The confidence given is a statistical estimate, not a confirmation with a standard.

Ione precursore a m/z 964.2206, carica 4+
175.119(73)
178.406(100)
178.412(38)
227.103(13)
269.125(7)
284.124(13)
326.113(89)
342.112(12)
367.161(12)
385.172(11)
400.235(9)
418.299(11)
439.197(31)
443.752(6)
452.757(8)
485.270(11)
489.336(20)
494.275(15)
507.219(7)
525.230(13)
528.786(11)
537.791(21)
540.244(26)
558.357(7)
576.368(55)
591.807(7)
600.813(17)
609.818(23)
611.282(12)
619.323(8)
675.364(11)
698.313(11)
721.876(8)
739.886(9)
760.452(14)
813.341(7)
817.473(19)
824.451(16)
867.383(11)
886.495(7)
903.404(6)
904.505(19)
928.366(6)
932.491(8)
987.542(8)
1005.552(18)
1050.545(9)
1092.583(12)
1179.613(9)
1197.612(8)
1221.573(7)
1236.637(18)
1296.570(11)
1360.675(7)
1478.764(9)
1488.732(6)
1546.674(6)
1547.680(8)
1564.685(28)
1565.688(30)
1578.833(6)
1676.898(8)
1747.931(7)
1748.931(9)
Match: [TMTpro]-LASPSGSTSSGLEVVAPEGTSAPGGGPGTLDDSATIC[Trioxidation]R [probable]
Formula: C152[13C]7H262N42[15N]2O64S
Calculated mass: 3852.8496 Da
Precursor error: +1.0 ppm
Backbone bonds with an ion: 23 of 37
Species: Homo sapiens
Neutral mass: 3852.853 Da
Peak labels: 326.113 = y2, 175.119 = y1, 576.368 = b3, 439.197 = y3, 1565.688 = y16 M+1, 1564.685 = y16, 540.244 = y4, 489.336 = b2, 817.473 = b6, 904.505 = b7, 1236.637 = b11, 1005.552 = b8, 760.452 = b5, 284.124 = internal-PEG, 227.103 = internal-PE, 1092.583 = b9, 611.282 = y5, 385.172 = internal-PEGT, 698.313 = y6, 418.299 = b1, 1296.570 = y12, 1478.764 = b13, 1748.931 = b16 M+1, 1179.613 = b10, 987.542 = b8-H2O, 1547.680 = y16-H2O M+1, 1676.898 = b15, 1747.931 = b16, 813.341 = y7, 886.495 = b7-H2O, 269.125 = internal-PGGG, 558.357 = b3-H2O, 1546.674 = y16-H2O, 928.366 = y8, 903.404 = y19-H2O 2+

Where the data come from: In terms of species, the sample is from Homo sapiens. Recorded for this sample: strain: HCT116; material: cell lysate; extract: soluble fraction after 48-58 °C heat gradient; multiplexed treatments: water control, O-acetyl-ADP-ribose, ADP-ribose, nicotinamide, NAD, AMP (1 mM each). Digestion protease: trypsin. Instrument: Orbitrap Fusion Lumos (fragmentation by HCD).